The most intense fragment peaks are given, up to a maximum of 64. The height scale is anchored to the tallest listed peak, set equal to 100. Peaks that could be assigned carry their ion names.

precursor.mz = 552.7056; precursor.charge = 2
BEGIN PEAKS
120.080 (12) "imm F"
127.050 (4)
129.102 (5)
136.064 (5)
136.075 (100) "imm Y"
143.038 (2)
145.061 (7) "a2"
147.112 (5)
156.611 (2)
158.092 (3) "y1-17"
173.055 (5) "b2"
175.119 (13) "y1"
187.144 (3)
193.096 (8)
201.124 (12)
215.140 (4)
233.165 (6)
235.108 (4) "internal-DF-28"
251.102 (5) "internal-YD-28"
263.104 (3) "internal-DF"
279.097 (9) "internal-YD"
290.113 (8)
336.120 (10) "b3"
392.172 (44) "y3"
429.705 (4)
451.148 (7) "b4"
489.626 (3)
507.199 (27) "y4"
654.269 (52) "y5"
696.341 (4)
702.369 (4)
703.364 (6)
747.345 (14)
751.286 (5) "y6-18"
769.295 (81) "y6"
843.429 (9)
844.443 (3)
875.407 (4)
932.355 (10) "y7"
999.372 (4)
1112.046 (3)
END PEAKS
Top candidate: DGYDFDGC[Carbamidomethyl]R
Chance of being right: 99%
PTMs: carbamidomethylation on C8
Chemical formula: C45H61N13O18S
Precursor mass error: -1.1 ppm
Neutral mass: 1103.397 Da
Order not shown by the fragments: D1-G2, G7-C8

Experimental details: Source organism: Arabidopsis thaliana. Protease for the digest: trypsin. For these measurements the instrument was Orbitrap Fusion Lumos and fragmentation was done by HCD.